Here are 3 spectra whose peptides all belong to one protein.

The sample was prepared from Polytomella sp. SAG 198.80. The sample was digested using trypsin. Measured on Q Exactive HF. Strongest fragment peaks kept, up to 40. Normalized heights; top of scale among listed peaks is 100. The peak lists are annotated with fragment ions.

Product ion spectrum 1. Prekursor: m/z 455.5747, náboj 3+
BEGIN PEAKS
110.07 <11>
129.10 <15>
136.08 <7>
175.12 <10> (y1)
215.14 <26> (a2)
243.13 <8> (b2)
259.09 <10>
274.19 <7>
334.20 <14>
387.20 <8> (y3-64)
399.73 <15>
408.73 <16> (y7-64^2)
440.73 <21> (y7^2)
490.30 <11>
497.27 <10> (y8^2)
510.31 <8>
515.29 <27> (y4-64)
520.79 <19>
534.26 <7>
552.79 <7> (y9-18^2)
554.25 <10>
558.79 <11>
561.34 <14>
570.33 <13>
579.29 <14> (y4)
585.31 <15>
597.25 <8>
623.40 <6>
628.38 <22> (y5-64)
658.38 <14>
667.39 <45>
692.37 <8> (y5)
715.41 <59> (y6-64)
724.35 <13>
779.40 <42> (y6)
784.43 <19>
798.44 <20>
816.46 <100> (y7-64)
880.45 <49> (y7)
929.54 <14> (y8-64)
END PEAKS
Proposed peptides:
1. LEEITSLKEM[Oxidation]R - near certain, 99%

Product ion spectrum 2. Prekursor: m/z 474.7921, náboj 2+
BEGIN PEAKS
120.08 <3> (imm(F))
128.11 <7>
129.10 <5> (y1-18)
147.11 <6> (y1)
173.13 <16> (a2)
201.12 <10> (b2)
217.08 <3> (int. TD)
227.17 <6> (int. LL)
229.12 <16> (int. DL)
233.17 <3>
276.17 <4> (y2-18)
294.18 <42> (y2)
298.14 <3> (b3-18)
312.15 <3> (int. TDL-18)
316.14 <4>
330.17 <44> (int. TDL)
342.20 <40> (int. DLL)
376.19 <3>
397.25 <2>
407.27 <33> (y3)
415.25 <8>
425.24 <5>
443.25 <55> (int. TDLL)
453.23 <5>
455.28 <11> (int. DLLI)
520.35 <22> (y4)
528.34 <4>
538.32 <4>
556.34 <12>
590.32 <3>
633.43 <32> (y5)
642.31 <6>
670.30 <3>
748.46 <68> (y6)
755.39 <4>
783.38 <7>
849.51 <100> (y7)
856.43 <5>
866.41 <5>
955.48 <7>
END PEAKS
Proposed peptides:
1. VTDLLIFK - near certain, 99%

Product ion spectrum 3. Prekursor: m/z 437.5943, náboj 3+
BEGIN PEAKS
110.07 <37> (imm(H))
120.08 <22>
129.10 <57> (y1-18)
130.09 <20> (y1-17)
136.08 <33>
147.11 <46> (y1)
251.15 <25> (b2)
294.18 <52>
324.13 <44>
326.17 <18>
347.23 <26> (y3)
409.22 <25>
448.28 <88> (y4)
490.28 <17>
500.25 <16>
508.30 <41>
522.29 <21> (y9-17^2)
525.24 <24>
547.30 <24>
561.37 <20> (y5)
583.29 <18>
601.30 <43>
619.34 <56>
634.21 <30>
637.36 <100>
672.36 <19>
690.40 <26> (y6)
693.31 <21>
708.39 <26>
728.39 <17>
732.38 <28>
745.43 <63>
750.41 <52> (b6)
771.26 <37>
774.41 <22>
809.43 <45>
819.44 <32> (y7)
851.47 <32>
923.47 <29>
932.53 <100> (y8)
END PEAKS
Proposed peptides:
1. LHKLEEITSLK - near certain, 99%

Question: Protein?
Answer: NADH dehydrogenase [ubiquinone] 1 alpha subcomplex subunit 6 (PPAR00522_LOCUS435, A0A7S0UM40, Polytomella parva).

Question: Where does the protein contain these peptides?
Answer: LHKLEEITSLK (40-50), LEEITSLKEMR (43-53), VTDLLIFK (71-78).

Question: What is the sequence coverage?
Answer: The sequence coverage is 22 of 137 residues, equal to 16%.